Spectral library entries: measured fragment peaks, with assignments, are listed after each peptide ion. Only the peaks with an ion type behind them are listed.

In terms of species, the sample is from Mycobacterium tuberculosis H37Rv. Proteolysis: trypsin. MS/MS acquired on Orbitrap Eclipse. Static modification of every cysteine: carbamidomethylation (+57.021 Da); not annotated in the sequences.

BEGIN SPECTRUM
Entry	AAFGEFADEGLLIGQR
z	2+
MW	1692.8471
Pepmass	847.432
      m/z Abundance       ion
  120.081        81 immonium F
  175.119        16        y1
  187.071        10    int GE
  205.097        17    int FG
  276.135         8   int AFG
  290.150         9        b3
  334.140        45   int FGE
  347.172        10        b4
  360.200        71        y3
  405.177        17  int AFGE
  448.221         9        a5
  458.206         8    b5-H2O
  473.284        41        y4
  476.216        17        b5
  586.369        32        y5
  623.286         9        b6
  699.454        11        y6
  756.476        62        y7
  867.505         8    y8-H2O
  885.517        55        y8
 1000.544        78        y9
 1071.582       100       y10
 1218.652        91       y11
 1347.695        17       y12
 1404.716        27       y13
 1405.720        30   y13 13C
END SPECTRUM
Confidence: 99%

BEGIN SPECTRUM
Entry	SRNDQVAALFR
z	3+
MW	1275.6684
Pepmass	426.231
      m/z Abundance       ion
  120.081        33 immonium F
  157.134        24 int AL-CO
  158.092        13    y1-NH3
  175.119        73        y1
  185.129        12    int AL
  305.161        26    y2-NH3
  322.187        21        y2
  435.274        29        y3
  473.212        82        b4
  506.309        66        y4
  577.348        98        y5
  584.240        11    b5-NH3
  601.271       100        b5
  672.344        24        a6
  700.341        15        b6
END SPECTRUM
Confidence: 99%

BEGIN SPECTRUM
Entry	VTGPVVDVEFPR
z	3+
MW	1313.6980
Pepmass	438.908
      m/z Abundance       ion
  120.081        27 immonium F
  127.086        16 int GP-CO
  155.082        16    int GP
  169.133        29 int PV-CO
  173.129        14        a2
  175.119        44        y1
  187.108        31 int VD-CO
  197.129        17    int PV
  201.124        16        b2
  215.103        18    int VD
  240.136        10    b3-H2O
  254.150        15   int GPV
  255.145        35    y2-NH3
  272.172        39        y2
  296.198        11   int PVV
  327.203        22        a4
  337.189        13    b4-H2O
  355.199        27        b4
  411.226        17  int PVVD
  419.241        74        y3
  426.273        21        a5
  436.255        17    b5-H2O
  454.268        30        b5
  530.273        18    y4-H2O
  548.285       100        y4
  647.354        48        y5
  762.379        71        y6
  861.446        18        y7
END SPECTRUM
Confidence: 99%

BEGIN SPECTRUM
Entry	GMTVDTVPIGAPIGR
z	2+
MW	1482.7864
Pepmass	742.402
      m/z Abundance       ion
  175.119         7        y1
  272.106         7    b3-H2O
  290.117         6        b3
  316.151         5   int TVD
  442.277         8        y4
  570.334         6        y6
  587.250         4    b6-H2O
  686.316         6    b7-H2O
  780.474       100        y8
  879.539         8        y9
  980.590         9       y10
 1095.598        23       y11
 1194.664         4       y12
END SPECTRUM
Confidence: 99%

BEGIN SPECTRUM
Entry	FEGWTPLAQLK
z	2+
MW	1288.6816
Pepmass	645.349
      m/z Abundance       ion
  120.081        56 immonium F
  129.102         4    y1-H2O
  159.092        16 immonium W
  183.149         5 int PL-CO
  211.145         4    int PL
  216.113         5 int GW-CO
  244.109         9    int GW
  249.123        77        a2
  260.197         7        y2
  277.118        37        b2
  334.140        27        b3
  345.155         4   int GWT
  370.246         5    y3-H2O
  388.256         8        y3
  410.240        16  int PLAQ
  459.293        18        y4
  523.323        10 int PLAQL
  669.431       100        y6
  752.471         4    y7-H2O
  770.477        57        y7
  956.556         9        y8
 1013.578        66        y9
 1142.612        11       y10
END SPECTRUM
Confidence: 99%

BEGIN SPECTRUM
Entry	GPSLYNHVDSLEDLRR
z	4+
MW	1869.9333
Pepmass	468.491
      m/z Abundance       ion
  110.071        67 immonium H
  127.086        70        a2
  136.075        71 immonium Y
  155.081        31        b2
  175.119        52        y1
  222.656       100      y3++
  439.192        33  int HVDS
  502.266        52      y8++
  543.949        30    y13+++
  551.799        76      y9++
  572.962        45    y14+++
  620.327        62     y10++
  677.348        54     y11++
  758.880        51     y12++
  759.383        76 y12++ 13C
END SPECTRUM
Confidence: 99%